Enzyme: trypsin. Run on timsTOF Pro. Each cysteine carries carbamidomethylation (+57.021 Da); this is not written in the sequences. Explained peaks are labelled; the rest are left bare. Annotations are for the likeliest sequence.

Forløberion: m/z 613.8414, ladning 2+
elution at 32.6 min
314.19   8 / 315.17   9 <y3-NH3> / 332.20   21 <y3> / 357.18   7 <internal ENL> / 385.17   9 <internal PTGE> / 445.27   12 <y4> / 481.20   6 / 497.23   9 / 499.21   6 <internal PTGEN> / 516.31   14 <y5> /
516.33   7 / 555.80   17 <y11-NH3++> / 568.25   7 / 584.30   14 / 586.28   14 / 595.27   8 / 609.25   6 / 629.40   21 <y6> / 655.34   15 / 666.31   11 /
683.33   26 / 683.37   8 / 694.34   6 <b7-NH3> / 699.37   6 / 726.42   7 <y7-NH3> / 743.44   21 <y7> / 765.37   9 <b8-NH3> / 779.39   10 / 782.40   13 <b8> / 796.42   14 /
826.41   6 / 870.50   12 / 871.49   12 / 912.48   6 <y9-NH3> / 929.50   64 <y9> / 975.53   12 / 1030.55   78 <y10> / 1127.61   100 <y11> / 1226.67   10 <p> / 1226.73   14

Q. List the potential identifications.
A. VPTGENLALQGK
Assignment confidence: 99%

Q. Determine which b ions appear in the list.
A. b8.

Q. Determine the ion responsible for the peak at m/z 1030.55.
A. The ion y10 accounts for m/z 1030.55: the last 10 residues (TGENLALQGK), charge 1+.